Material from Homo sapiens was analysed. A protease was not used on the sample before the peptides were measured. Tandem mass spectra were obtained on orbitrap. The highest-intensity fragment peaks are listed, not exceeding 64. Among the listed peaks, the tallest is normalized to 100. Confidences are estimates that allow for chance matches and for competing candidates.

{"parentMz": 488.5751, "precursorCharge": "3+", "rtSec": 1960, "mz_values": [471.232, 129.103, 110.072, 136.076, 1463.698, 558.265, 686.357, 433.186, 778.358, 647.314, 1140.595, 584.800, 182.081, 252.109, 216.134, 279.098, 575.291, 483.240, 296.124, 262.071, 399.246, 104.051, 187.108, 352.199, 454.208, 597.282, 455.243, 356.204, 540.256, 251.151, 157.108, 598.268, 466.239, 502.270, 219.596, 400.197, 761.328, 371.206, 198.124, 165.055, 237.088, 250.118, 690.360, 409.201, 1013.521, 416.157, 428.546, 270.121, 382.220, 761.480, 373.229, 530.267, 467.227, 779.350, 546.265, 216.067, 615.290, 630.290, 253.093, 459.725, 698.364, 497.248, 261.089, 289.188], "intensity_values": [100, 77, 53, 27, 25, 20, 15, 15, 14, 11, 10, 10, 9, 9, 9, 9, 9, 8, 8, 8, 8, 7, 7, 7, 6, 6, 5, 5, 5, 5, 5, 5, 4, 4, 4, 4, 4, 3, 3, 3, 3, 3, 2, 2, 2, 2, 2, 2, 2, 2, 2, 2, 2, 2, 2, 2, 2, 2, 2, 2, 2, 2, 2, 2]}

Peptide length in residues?
A total of 12 residues.

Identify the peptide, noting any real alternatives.
* RQADSKMTLHNY (prob. 0.99)

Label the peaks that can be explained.
imm(M) at 104.051 | imm(H) at 110.072 | imm(Y) at 136.076 | y1 at 182.081 | internal SK-H2O at 198.124 | internal SK at 216.134 | internal LH at 251.151 | internal HN at 252.109 | y2-NH3 at 279.098 | y2 at 296.124 | internal TLH at 352.199 | b3 at 356.204 | b7-H2O^2+ at 400.197 | b7^2+ at 409.201 | y3-NH3 at 416.157 | y3 at 433.186 | b4-NH3 at 454.208 | b8^2+ at 459.725 | internal TLHN at 466.239 | b4 at 471.232 | internal MTLH at 483.240 | y8^2+ at 497.248 | a5 at 530.267 | b5-H2O at 540.256 | y4 at 546.265 | b5 at 558.265 | b10^2+ at 584.800 | y5-NH3 at 630.290 | y5 at 647.314 | b6 at 686.357 | y6-NH3 at 761.328 | y6 at 778.358 | b9-H2O at 1013.521 | p at 1463.698

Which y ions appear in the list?
y1, y2, y3, y4, y5, y6 and y8.

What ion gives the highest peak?
The ion at m/z 471.232 is b4, corresponding to the first 4 residues (RQAD), charge 1+.

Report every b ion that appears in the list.
b3, b4, b5, b6, b7, b8 and b10.